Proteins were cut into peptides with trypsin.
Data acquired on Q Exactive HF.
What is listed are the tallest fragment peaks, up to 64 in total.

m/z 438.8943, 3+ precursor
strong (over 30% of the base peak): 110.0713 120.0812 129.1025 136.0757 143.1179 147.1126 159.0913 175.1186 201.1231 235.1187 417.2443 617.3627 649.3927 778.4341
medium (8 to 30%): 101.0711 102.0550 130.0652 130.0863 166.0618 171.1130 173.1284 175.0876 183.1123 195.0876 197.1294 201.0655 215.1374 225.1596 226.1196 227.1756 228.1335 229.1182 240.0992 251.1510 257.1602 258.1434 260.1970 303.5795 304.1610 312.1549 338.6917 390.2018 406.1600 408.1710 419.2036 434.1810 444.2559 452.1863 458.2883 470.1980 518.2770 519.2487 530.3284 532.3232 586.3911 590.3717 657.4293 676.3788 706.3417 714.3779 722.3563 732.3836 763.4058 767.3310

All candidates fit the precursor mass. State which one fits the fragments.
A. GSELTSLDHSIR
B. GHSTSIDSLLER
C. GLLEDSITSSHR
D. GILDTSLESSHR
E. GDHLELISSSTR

The answer is B. The number of matched b and y ions is 1 for A, 8 for B, 2 for C, 2 for D and 1 for E.

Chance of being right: 99%
Peak annotations:
ion	m/z
immonium E	102.0550
immonium H	110.0713
y1	175.1186
b2	195.0876
y2	304.1610
y3	417.2443
b5-H2O	452.1863
b5	470.1980
y4	530.3284
y5	617.3627
y6-H2O	714.3779
y6	732.3836
b8-H2O	767.3310